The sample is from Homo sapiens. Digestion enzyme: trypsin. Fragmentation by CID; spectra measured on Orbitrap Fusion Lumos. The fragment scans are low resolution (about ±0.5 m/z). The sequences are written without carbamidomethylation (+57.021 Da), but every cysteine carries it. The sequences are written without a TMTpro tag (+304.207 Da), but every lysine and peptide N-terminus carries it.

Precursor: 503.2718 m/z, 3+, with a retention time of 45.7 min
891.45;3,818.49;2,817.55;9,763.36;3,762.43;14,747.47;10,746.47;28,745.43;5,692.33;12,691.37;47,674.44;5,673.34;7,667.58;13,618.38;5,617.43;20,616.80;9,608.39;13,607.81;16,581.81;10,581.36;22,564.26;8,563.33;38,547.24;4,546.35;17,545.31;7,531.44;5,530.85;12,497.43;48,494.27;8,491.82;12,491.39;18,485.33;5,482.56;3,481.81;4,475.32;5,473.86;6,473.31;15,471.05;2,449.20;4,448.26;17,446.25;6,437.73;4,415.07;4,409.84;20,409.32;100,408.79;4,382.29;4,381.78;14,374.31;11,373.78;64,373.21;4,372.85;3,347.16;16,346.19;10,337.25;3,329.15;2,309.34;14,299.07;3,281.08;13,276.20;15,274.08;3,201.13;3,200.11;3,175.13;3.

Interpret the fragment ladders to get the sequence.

Since the precursor at m/z 503.2718 has charge 3+, its neutral mass is 1506.794 Da.

y ladder (C-terminus first), start = water + proton (19.018):
y1 175.13: +156.11 = R
y2 276.20: +101.07 = T
y3 347.16: +70.96 = A
y4 448.26: +101.10 = T
y5 563.33: +115.07 = D
y6 691.37: +128.04 = Q
y7 762.43: +71.06 = A
y8 891.45: +129.02 = E
MH+ minus the last y ion: 616.35 = a mass that would fit R + R, after taking off the terminal +304.21

Reading from the N-terminal end, the b series starts at a proton (1.007):
b2 475.32: +474.31 = a gap that may be A + V, or G + L/I, after taking off the terminal +304.21 (this step gives no order)
b3 546.35: +71.03 = A
b4 617.43: +71.08 = A
b5 746.47: +129.04 = E
b6 817.55: +71.08 = A

From these steps alone: [474.31]AAEAQDTATR.

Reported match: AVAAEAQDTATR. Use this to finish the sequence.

Gap 474.31 -> [+304.2071]-AV (474.313)
The peptide's calculated mass is 1506.796 Da.

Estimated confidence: 99%
Assignments: 175.13: y1, 276.20: y2, 309.34: b4^2, 346.19: y6^2, 347.16: y3, 373.78: b5^2, 381.78: y7^2, 409.32: b6^2, 446.25: y8^2, 448.26: y4, 449.20: y4 13C, 475.32: b2, 481.81: y9^2, 497.43: prec-H2O^3, 530.85: b8^2, 545.31: y5-H2O, 546.35: b3, 547.24: b3 13C, 563.33: y5, 564.26: y5 13C, 581.36: b9^2, 607.81: b10-H2O^2, 616.80: b10^2, 617.43: b4, 618.38: b4 13C, 667.58: b11^2, 673.34: y6-H2O, 691.37: y6, 692.33: y6 13C, 746.47: b5, 747.47: b5 13C, 762.43: y7, 763.36: y7 13C, 817.55: b6, 818.49: b6 13C, 891.45: y8